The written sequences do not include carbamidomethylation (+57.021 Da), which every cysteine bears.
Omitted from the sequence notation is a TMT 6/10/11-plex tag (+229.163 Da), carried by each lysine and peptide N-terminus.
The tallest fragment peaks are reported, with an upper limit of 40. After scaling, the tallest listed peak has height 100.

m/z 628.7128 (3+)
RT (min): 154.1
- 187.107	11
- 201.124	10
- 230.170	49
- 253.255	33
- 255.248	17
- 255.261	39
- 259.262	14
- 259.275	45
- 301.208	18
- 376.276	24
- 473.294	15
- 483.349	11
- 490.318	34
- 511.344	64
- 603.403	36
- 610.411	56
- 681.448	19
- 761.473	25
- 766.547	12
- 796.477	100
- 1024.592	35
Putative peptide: APLVADLDVSALNK, 99%
Mods: only the fixed ones
Molecular formula: C79[13C]8H148N18[15N]2O25
Error: +1.7 ppm
Intensity explained: 74%
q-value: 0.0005
Source protein: Fibrinogen C-terminal domain-containing protein (MGAL_10B077667, A0A8B6DXC7)
Protein positions: 46-59
Species: Mytilus galloprovincialis
Order not shown by the fragments: P2-L3, L7-D8, S10-A11
Peaks accounted for: b6 796.477; b3 511.344; b4 610.411; tag ion 230.170; y3 603.403; b8 1024.592; y2 490.318; y5 761.473; y1 376.276; b5 681.448; b1 301.208; y2-NH3 473.294; a3 483.349; internal VS 187.107

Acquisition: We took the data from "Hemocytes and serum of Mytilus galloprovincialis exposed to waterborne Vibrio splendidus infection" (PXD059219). The sample was taken from Mytilus galloprovincialis. Experimental condition: run type: fraction series; material: hemocytes; tmt mix: 5 control and 5 Vibrio splendidus infected pools; fraction: high pH fraction 6. Proteins were proteolysed with trypsin. Measured on LTQ Orbitrap Elite.